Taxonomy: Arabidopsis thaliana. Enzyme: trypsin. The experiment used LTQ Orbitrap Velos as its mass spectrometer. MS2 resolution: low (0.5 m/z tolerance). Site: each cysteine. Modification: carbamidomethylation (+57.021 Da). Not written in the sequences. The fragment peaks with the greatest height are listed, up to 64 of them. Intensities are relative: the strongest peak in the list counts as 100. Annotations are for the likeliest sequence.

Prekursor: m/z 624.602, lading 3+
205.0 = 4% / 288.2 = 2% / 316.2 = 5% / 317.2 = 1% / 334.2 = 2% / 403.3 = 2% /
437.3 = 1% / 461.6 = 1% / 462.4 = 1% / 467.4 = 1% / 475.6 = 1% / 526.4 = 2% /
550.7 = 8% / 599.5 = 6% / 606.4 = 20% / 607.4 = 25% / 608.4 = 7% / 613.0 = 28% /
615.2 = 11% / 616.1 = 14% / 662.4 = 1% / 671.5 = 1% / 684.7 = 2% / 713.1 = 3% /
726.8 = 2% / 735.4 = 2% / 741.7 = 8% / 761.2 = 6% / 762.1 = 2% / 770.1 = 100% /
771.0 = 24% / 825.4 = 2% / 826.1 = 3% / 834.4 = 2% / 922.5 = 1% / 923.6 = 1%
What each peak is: 684.7 (y16^2) | 713.1 (y17^2) | 741.7 (y18^2) | 770.1 (y19^2) | 334.2 (b2) | 316.2 (b2-18) | 550.7 (y20-17^3 or y13-17^2)
Peptide candidates:
  [Acetyl]-YQGGGGHGGHGGGGYQGGGGR: 30%
  something else: 70%